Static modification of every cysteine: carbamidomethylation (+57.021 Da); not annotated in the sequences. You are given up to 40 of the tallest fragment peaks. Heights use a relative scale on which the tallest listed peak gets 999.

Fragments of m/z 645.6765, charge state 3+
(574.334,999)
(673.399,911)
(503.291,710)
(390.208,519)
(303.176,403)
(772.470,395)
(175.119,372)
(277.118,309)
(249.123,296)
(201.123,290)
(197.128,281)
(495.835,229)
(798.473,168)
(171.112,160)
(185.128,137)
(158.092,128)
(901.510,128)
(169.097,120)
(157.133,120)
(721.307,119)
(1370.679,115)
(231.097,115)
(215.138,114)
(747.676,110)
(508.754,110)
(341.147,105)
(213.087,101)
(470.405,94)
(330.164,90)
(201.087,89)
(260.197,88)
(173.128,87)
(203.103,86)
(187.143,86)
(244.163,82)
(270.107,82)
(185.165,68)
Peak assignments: 175.119 [y1 +R], 303.176 [y3 +GA], 390.208 [y4 +S], 503.291 [y5 +L], 574.334 [y6 +A], 673.399 [y7 +V], 772.470 [y8 +V], 901.510 [y9 +E], 277.118 [b2 +FE], 721.307 [b6], 158.092 [y1-NH3], 249.123 [a2], 157.133 [internal AL-CO], 171.112 [internal VA], 173.128 [internal TV-CO], 185.128 [internal AL], 187.143 [internal LT-CO], 197.128 [internal LT-H2O], 201.123 [internal TV], 203.103 [internal TE-CO], 213.087 [internal TE-H2O], 215.138 [internal LT], 231.097 [internal TE], 330.164 [internal DLT]
Best hit: FEDDLTVLTEVVALSGAR - 0.99
Mods: none
Error: +4.1 ppm
Matched intensity: 83%
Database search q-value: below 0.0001
Protein: Uncharacterized protein (SPO3113, Q5LNU0)
Protein positions: 69-86
Organism: Ruegeria pomeroyi
Neutral mass: 1934.008 Da
Residues the ladder does not order: F1-E2, D3-T6, V7-T9, G16-A17

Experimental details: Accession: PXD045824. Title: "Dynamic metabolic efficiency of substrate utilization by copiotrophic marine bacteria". Species listed for the study: Alteromonas macleodii and Ruegeria pomeroyi DSS-3. Digestion of the proteins employed trypsin. Measured on Orbitrap Fusion.